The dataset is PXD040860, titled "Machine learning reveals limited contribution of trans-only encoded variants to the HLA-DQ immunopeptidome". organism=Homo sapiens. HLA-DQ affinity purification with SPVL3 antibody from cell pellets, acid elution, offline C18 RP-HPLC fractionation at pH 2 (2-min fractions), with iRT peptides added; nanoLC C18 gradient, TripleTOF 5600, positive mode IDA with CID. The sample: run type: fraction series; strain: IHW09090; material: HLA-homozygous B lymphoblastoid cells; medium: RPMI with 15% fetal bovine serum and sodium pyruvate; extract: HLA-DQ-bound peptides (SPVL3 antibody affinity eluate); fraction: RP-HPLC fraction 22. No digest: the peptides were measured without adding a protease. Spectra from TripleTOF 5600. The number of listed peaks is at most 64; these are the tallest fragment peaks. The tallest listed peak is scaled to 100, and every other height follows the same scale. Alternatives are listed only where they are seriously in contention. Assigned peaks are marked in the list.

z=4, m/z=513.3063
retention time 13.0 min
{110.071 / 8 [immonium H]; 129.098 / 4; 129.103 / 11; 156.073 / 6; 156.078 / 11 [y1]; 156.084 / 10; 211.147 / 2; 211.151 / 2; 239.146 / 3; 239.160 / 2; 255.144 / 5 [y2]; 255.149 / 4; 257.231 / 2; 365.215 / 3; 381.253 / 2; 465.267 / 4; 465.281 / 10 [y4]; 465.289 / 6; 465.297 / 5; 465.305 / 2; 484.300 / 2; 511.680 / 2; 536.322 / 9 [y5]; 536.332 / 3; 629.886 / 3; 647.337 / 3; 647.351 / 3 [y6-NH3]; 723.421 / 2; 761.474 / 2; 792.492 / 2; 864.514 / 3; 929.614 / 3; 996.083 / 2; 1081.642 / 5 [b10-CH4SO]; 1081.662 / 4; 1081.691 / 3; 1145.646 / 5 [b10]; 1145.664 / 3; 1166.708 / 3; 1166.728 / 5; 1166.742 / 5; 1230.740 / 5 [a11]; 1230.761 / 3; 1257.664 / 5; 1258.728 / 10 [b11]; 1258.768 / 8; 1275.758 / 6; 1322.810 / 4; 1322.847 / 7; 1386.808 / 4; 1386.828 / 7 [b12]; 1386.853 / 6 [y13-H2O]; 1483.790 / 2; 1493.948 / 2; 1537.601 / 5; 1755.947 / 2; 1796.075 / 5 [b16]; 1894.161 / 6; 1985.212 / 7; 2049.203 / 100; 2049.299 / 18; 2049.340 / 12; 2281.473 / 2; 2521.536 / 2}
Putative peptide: VSRM[+15.9949]RSVLISLKQAPLVH (fairly high, 90%)
PTMs: oxidation on M4 | Explained intensity: 22% | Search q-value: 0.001 | From protein: Clathrin light chain A (CLTA, P09496) | Observed mass: 2049.196 Da | Residues the ladder does not order: V1-S10, P15-L16